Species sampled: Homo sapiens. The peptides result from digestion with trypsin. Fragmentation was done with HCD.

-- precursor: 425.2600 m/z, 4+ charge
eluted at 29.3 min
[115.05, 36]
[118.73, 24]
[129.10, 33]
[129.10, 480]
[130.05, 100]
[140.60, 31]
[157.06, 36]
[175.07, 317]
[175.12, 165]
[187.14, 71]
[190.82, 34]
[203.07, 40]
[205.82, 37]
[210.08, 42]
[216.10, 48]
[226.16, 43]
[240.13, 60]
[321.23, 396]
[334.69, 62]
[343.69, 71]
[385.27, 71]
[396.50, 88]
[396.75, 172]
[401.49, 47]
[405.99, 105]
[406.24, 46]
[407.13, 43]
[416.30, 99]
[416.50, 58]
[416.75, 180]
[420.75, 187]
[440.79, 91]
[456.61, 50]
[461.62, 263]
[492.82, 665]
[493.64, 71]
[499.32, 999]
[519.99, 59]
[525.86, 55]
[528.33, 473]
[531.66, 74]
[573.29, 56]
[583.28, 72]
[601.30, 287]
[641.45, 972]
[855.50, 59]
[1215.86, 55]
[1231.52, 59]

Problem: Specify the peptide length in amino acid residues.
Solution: 14 residues long.

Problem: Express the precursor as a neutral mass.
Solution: (m/z − 1.00728) × 4 = 1697.011 Da.

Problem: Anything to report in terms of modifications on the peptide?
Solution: No, none to report.

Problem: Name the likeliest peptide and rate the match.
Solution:
#1 DSLRELSQKPKLKR	90%

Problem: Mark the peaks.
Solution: 175.07 = a2 | 175.12 = y1 | 203.07 = b2 | 216.10 = int(SQ) | 226.16 = int(KP) | 321.23 = y5++ | 385.27 = y6++ | 396.50 = y13++++ | 416.30 = y3 | 420.75 = precursor-H2O++++ | 440.79 = y7-NH3++ | 461.62 = y11+++ | 492.82 = y8++ | 499.32 = y12+++ | 528.33 = y13+++ | 583.28 = b5-H2O | 601.30 = b5 | 641.45 = y5